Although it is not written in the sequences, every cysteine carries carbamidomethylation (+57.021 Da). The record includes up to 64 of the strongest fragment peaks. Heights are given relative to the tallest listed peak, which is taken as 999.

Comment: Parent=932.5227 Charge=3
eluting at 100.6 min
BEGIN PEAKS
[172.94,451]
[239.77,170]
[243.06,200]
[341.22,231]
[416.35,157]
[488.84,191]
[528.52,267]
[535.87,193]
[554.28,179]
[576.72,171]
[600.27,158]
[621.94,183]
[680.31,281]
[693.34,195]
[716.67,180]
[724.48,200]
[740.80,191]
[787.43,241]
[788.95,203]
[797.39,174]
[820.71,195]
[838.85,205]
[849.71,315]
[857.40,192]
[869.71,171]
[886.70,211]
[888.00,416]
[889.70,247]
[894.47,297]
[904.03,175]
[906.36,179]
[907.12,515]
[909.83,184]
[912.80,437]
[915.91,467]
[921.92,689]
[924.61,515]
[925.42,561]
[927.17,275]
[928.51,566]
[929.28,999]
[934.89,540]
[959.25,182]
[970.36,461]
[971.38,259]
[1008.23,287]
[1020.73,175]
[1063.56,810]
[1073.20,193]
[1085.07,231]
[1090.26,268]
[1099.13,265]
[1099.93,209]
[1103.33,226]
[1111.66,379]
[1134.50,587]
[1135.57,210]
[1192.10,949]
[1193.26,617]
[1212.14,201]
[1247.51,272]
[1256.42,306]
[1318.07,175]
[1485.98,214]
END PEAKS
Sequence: TALQDAASVAGLLVTTEALIAERPKEK
Match confidence: almost certain
Elemental formula: C122H211N33O41 | Precursor error: +0.8 ppm | Species: Methylorubrum extorquens | Measured neutral mass: 2794.546 Da
Fragment ions: 172.94 b2+ | 600.27 b6+ | 680.31 y19+++ | 849.71 y15++ | 857.40 y7+ or b9+ | 906.36 y16++ | 928.51 b10+ | 934.89 y17++ | 970.36 y8+ | 971.38 y8+ isotope | 1063.56 y20++ | 1099.13 y21++ | 1134.50 y22++ | 1192.10 y23++

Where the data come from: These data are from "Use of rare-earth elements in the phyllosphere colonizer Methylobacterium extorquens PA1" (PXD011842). Sampled organism(s): Methylorubrum extorquens PA1. Experimental condition: strain: PA1; material: bacterial cells; setting: in planta (Arabidopsis thaliana phyllosphere). Proteins were cut into peptides with trypsin. MS instrument: Orbitrap Fusion | fragmentation: HCD. Fragment masses are of low resolution, good to about 0.5 m/z.